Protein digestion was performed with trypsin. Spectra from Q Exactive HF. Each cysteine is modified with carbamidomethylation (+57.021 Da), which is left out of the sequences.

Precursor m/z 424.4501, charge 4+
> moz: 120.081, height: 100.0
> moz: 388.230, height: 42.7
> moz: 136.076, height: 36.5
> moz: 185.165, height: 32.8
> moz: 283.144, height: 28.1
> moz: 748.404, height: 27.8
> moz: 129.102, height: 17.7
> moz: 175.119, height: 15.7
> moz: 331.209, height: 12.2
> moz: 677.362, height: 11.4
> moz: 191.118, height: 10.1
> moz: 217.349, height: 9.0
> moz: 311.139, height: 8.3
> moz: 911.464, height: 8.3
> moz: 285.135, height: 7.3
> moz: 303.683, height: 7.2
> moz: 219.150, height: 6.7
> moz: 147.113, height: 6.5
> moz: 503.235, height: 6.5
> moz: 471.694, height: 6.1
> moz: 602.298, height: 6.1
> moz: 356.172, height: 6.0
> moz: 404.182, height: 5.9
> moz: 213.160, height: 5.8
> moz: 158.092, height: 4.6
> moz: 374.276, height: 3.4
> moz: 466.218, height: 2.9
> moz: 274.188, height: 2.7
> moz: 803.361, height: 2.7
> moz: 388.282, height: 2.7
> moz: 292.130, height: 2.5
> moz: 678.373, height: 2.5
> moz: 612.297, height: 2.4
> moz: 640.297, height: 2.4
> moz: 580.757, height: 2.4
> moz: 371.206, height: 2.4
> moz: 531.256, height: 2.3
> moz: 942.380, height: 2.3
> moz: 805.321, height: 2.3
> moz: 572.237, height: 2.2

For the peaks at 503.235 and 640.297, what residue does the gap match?
The peaks are 137.062 apart, matching histidine (H) with residue mass 137.059.

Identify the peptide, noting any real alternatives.
AFHFHYQNDFGGVR
Reliability: 99%

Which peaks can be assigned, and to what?
120.081,immonium F
136.076,immonium Y
158.092,y(1)-NH3
175.119,y(1)
191.118,a(2)
274.188,y(2)
285.135,internal-FH
292.130,internal-YQ
331.209,y(3)
356.172,b(3)
371.206,y(4)-NH3
388.230,y(4)
466.218,b(7)^2+
503.235,b(4)
572.237,b(9)-NH3^2+
640.297,b(5)
803.361,b(6)